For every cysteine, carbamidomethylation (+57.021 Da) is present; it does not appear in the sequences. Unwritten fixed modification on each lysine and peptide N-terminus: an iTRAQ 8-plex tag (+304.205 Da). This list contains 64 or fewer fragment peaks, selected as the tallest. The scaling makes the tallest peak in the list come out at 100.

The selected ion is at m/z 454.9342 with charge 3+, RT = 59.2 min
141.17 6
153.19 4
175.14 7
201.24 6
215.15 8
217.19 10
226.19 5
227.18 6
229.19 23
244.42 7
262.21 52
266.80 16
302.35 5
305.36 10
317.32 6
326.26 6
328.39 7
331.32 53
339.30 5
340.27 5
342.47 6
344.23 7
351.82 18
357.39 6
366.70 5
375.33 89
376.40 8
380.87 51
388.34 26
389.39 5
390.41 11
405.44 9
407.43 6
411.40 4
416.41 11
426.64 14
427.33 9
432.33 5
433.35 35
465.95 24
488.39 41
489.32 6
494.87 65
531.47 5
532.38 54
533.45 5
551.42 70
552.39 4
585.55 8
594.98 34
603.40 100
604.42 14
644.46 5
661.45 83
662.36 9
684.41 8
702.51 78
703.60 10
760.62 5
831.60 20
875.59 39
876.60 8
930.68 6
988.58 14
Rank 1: QVEVDLLSR
Probability correct: 99%
Alternative assignments: nothing close
PTMs: only the fixed ones
Bonds covered: 8 of 8
Fragment matches: 175.14 (y1); 262.21 (y2); 375.33 (y3); 488.39 (y4); 603.40 (y5); 302.35 (y5 2+); 702.51 (y6); 351.82 (y6 2+); 831.60 (y7); 416.41 (y7 2+); 930.68 (y8); 465.95 (y8 2+); 433.35 (b1); 217.19 (b1 2+); 532.38 (b2); 266.80 (b2 2+); 661.45 (b3); 760.62 (b4); 380.87 (b4 2+); 875.59 (b5); 988.58 (b6); 494.87 (b6 2+); 551.42 (b7 2+); 594.98 (b8 2+); 357.39 (y3-H2O); 407.43 (y7-H2O 2+); 644.46 (b3-NH3); 376.40 (y3 13C); 489.32 (y4 13C); 533.45 (b2 13C); 604.42 (y5 13C); 662.36 (b3 13C); 703.60 (y6 13C); 876.60 (b5 13C)

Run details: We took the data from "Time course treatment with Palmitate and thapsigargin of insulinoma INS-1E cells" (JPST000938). Source organism: Rattus rattus. Recorded for this sample: material: INS-1E insulinoma cells; strain: INS-1E. Proteolysis: trypsin. Fragment spectra were generated by CID and measured on LTQ Orbitrap Velos. Fragment masses are of low resolution, good to about 0.5 m/z.